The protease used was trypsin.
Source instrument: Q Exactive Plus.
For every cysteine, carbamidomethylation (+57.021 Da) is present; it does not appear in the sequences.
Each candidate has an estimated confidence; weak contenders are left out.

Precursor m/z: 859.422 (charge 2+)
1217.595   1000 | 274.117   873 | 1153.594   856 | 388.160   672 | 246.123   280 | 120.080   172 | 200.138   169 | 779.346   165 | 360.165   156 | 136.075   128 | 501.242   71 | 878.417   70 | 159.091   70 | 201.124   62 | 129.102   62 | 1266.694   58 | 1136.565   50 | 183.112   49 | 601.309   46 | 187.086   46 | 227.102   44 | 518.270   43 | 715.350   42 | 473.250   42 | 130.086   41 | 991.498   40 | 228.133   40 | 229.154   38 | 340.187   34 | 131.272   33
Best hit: SWNIPELVNM[Oxidation]GQWK (98%)
PTMs: oxidation on M10
Chemical formula: C78H116N20O22S
Theoretical neutral mass: 1716.8294 Da
Matched intensity: 89%
Bond coverage: 7 of 13
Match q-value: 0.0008
Cleavage: one end was not made by the enzyme
Residues whose order the peaks leave open: S1-W2, P5-E6, N9-M10, G11-K14
Identified fragments: 1217.595 is y10, 274.117 is b2, 1153.594 is y10-CH4SO, 388.160 is b3, 246.123 is a2, 200.138 is internal NI-CO, 779.346 is y6, 360.165 is a3, 501.242 is b4, 878.417 is y7, 159.091 is W immonium, 129.102 is y1-H2O, 1136.565 is b10-CH4SO, 601.309 is y5-CH4SO, 227.102 is internal PE, 518.270 is y4, 715.350 is y6-CH4SO, 473.250 is a4, 130.086 is y1-NH3, 991.498 is y8, 228.133 is internal NI, 340.187 is internal IPE